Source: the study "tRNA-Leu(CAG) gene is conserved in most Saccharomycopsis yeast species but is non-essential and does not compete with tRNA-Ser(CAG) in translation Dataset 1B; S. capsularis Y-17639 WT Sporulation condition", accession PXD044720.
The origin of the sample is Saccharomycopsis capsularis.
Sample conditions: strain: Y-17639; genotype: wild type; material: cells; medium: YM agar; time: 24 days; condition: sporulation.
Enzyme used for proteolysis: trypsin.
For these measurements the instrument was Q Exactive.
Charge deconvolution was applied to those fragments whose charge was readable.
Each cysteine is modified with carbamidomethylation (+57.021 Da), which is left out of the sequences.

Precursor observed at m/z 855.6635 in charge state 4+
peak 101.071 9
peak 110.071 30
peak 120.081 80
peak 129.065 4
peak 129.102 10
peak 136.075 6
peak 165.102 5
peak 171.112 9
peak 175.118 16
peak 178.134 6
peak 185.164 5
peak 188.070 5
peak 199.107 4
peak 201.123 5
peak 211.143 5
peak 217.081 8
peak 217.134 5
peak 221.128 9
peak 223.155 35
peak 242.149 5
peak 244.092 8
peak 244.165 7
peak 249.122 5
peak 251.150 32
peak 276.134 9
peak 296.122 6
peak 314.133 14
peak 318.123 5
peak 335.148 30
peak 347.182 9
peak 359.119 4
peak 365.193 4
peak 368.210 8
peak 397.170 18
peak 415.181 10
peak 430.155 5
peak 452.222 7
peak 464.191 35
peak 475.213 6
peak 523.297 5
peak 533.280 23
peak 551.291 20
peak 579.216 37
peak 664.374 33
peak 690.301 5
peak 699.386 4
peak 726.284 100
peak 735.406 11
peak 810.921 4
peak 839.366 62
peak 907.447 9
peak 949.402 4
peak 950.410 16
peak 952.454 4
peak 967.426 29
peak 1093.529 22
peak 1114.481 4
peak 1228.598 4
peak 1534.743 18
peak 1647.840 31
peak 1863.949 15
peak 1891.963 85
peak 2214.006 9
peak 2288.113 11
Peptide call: HINSVLAGDADIGN[Deamidated]RLPFPTDTFQIFDECR (85%); alternatively HINSVLAGDADIGNR[Deamidated]LPFPTDTFQIFDECR (5%)
Theoretical neutral mass: 3418.6252 Da | Mass error: -0.1 ppm | Explained intensity: 90% | Bond coverage: 20 of 29 | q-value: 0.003 | Source protein: Fimbrin (DASC09_036160, A0AAV5QNU2) | Observed mass: 3418.625 Da | Residues the ladder does not order: H1-I2, G8-D9, A10-D11, G13-R15, P17-F18, P19-T22
Interpreted peaks (best match): imm. Q (101.071), imm. H (110.071), imm. F (120.081), int. AG (129.065), int. IG (171.112), y1 (175.118), int. PT (199.107), int. LP (211.143), int. TD (217.081), int. TF-CO (221.128), a2 (223.155), int. QI (242.149), int. AGD (244.092), int. TF (249.122), b2 (251.150), int. FQ (276.134), int. PTD-H2O (296.122), int. PTD (314.133), y2-NH3 (318.123), y2 (335.148), b3-H2O (347.182), int. GDAD (359.119), b3 (365.193), b7^2 (368.210), int. DADI (415.181), b4 (452.222), y3 (464.191), y7-H2O^2 (475.213), a5 (523.297), b5-H2O (533.280), b5 (551.291), y4 (579.216), b6 (664.374), int. PTDTFQ (690.301), y5 (726.284), b7 (735.406), y6 (839.366), b9 (907.447), y7-H2O (949.402), y7-NH3 (950.410), y7 (967.426), b11 (1093.529), y8 (1114.481), b15 (1534.743), b16 (1647.840), b18 (1891.963), y18 (2214.006), b22-H2O (2288.113)